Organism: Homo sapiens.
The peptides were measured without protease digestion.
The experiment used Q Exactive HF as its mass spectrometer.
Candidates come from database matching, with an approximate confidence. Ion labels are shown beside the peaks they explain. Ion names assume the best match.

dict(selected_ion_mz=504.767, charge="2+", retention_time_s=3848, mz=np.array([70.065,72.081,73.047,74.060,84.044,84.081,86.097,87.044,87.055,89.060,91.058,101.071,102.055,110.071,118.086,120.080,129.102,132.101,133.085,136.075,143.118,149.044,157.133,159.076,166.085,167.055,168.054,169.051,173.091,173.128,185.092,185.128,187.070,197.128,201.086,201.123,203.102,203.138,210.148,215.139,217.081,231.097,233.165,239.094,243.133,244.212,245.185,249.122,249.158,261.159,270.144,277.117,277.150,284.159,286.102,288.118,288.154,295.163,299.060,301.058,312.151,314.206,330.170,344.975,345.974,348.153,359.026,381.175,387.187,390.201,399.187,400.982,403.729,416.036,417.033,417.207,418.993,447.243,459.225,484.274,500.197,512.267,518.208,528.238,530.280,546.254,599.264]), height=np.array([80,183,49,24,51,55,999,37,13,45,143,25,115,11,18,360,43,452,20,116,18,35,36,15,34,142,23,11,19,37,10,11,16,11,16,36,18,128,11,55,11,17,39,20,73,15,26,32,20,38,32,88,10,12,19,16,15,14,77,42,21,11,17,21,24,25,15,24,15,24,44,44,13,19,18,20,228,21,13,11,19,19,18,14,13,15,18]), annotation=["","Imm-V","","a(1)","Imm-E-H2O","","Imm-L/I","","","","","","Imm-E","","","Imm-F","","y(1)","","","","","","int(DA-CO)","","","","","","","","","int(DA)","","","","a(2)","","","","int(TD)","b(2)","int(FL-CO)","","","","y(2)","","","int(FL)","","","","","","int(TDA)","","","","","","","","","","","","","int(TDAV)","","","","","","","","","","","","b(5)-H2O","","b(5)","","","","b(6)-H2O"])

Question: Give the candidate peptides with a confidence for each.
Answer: TETDAVFLL, probability 85%